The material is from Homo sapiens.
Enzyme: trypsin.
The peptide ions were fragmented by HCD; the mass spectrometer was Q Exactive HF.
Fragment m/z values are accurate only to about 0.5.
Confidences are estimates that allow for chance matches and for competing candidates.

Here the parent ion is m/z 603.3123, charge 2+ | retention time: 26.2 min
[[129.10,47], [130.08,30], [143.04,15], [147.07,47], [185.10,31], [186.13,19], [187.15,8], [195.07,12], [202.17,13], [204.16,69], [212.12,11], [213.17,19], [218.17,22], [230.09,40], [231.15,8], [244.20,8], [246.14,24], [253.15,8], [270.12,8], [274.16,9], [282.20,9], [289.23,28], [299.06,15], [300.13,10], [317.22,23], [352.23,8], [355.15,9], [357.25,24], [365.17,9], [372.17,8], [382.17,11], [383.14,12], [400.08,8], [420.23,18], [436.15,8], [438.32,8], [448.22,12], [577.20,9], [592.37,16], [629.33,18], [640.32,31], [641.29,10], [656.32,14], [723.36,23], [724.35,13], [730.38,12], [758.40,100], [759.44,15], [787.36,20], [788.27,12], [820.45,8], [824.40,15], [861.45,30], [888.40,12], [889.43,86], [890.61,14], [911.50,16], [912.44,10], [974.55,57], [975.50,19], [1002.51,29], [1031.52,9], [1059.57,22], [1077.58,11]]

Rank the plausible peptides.
LRETEEMLGK - confident, 99%

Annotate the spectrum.
758.40 b6, 889.43 b7, 204.16 y2, 147.07 y1, 129.10 y1-H2O, 1002.51 b8, 289.23 y5++, 317.22 y3, 1059.57 b9, 629.33 b5, 759.44 b6 isotope, 890.61 b7 isotope, 730.38 a6, 448.22 y4, 382.17 b3-NH3, 577.20 y5, 1031.52 a9, 253.15 b2-NH3, 270.12 b2

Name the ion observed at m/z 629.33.
The peak at m/z 629.33 is the ion b5, which here means the first 5 residues (LRETE), charge 1+.

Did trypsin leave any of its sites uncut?
The enzyme failed to cut after R2, giving a count of 1.